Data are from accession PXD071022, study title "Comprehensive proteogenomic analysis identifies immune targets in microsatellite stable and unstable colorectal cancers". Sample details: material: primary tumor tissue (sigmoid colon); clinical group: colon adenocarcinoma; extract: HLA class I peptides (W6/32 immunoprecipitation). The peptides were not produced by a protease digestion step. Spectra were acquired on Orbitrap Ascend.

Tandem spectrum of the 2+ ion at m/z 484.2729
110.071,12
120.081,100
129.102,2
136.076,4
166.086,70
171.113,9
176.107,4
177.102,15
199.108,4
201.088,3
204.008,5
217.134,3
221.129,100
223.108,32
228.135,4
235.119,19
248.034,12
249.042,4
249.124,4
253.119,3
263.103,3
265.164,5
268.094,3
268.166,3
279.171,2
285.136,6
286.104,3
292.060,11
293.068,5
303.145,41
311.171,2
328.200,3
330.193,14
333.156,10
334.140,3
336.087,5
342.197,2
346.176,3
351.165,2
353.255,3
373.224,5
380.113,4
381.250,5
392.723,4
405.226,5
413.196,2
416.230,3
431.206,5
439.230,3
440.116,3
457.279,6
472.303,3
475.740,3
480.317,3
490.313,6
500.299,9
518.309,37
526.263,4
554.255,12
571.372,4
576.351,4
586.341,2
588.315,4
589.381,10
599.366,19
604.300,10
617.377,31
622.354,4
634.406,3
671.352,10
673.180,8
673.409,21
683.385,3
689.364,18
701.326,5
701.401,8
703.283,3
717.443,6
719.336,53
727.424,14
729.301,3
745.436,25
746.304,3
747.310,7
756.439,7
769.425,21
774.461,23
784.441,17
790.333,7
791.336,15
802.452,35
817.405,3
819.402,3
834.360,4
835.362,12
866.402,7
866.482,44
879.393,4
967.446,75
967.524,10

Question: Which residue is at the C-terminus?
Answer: Phenylalanine, written F.

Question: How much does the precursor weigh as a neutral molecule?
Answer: Take the m/z, subtract 1.00728, multiply what remains by 2, and you get 966.531 Da.

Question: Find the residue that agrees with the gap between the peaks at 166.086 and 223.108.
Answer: The gap amounts to 57.022; the matching residue is glycine (G) at residue mass 57.021.

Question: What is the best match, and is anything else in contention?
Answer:
1. HPLGIVQGF (confidence 0.99)

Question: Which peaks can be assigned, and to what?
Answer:
  110.071 immonium H
  120.081 immonium F
  166.086 y(1)
  223.108 y(2)
  235.119 b(2)
  268.166 internal PLG
  330.193 b(3)-H2O
  333.156 y(3)-H2O
  334.140 y(3)-NH3
  351.165 y(3)
  373.224 b(7)++
  381.250 internal PLGI
  392.723 b(8)-H2O++
  405.226 b(4)
  480.317 internal PLGIV
  490.313 a(5)
  500.299 b(5)-H2O
  518.309 b(5)
  589.381 a(6)
  599.366 b(6)-H2O
  617.377 b(6)
  717.443 a(7)
  727.424 b(7)-H2O
  745.436 b(7)
  774.461 a(8)
  784.441 b(8)-H2O
  802.452 b(8)

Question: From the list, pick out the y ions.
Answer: y1, y2 and y3.